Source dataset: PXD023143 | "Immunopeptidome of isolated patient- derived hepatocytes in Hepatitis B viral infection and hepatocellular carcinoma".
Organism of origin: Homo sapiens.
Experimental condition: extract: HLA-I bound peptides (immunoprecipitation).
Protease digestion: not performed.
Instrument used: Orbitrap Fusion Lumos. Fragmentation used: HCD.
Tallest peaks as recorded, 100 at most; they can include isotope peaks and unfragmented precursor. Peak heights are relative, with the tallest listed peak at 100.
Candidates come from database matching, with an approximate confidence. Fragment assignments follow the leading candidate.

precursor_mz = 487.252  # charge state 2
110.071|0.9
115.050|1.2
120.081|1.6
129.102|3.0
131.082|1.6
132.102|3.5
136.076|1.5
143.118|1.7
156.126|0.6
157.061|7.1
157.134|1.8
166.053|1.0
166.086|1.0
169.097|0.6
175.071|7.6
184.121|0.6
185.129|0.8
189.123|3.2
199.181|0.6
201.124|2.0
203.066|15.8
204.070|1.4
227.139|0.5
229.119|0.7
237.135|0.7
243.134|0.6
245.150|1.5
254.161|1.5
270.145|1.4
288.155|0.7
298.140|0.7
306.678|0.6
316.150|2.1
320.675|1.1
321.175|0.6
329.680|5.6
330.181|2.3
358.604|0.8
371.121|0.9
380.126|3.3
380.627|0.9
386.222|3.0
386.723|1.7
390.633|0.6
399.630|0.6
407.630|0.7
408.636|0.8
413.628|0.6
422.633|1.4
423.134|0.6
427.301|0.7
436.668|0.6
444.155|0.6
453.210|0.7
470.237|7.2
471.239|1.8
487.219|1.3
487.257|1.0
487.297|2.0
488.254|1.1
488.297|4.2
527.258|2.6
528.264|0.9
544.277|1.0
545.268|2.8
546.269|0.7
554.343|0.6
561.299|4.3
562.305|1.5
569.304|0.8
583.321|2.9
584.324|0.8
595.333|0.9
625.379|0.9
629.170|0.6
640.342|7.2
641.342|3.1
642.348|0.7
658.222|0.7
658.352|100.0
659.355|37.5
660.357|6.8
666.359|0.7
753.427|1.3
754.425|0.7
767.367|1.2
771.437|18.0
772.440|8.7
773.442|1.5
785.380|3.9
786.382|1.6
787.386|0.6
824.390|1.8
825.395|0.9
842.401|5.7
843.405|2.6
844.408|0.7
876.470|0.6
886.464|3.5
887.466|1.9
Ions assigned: 132.102 [y1 +L], 189.123 [y2 +G], 561.299 [y5 +RTD], 658.352 [y6 +P], 329.680 [y6++], 771.437 [y7 +L], 386.222 [y7++], 886.464 [y8 +D], 203.066 [b2 +SD], 316.150 [b3 +L], 569.304 [b5 +PR], 785.380 [b7 +TD], 842.401 [b8 +G], 544.277 [y5-NH3], 640.342 [y6-H2O], 320.675 [y6-H2O++], 753.427 [y7-H2O], 298.140 [b3-H2O], 767.367 [b7-H2O], 824.390 [b8-H2O], 175.071 [a2], 288.155 [a3], 201.124 [int(DL-CO)], 229.119 [int(DL)], 254.161 [int(PR)], 470.237 [int(PRTD)], 527.258 [int(PRTDG)], 204.070 [b2 isotope], 321.175 [y6-H2O++ isotope], 330.181 [y6++ isotope], 386.723 [y7++ isotope], 471.239 [int(PRTD) isotope], 528.264 [int(PRTDG) isotope], 562.305 [y5 isotope], 641.342 [y6-H2O isotope], 642.348 [y6-H2O 2nd isotope], 659.355 [y6 isotope], 660.357 [y6 2nd isotope], 754.425 [y7-H2O isotope], 772.440 [y7 isotope], 773.442 [y7 2nd isotope], 786.382 [b7 isotope], 787.386 [b7 2nd isotope], 825.395 [b8-H2O isotope], 843.405 [b8 isotope], 844.408 [b8 2nd isotope], 887.466 [y8 isotope]
Candidates, best first:
* SDLPRTDGL, firm
Modified residues: none; Chemical formula: C40H68N12O16; Share of listed intensity explained: 81%; Bonds covered: 7 of 8; Organism: Homo sapiens; Precursor neutral mass: 972.489 Da; Residues whose order the peaks leave open: T6-D7